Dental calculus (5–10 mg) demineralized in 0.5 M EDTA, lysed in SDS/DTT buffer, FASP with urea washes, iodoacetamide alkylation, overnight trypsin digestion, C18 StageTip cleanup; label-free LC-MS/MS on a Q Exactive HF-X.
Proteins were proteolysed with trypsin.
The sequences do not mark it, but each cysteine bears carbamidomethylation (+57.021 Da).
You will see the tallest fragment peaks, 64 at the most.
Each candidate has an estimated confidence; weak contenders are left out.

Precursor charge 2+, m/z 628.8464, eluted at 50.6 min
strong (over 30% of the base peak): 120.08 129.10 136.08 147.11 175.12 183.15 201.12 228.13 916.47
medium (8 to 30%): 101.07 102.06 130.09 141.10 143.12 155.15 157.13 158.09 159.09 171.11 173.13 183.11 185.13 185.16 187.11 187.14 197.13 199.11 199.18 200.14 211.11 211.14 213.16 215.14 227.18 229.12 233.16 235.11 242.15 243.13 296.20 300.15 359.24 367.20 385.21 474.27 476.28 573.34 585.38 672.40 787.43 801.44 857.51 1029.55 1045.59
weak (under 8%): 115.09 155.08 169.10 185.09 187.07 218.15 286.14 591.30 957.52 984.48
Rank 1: LNLDEVVDIAR
Conf.: secure
Other possibilities: nothing close
PTMs: none | Calculated mass: 1255.6772 Da | Error: +0.8 ppm | Backbone bonds with an ion: 8 of 10 | Specificity: one end was not made by the enzyme | Order not fixed by the main ion series: L1-N2, I9-A10
Peak annotations: y1 175.12 | y3 359.24 | y4 474.27 | y5 573.34 | y6 672.40 | y7 801.44 | y8 916.47 | y9 1029.55 | b2 228.13 | y1-17 158.09 | b2-17 211.11 | a2 200.14 | internal DIA 300.15 | imm E 102.06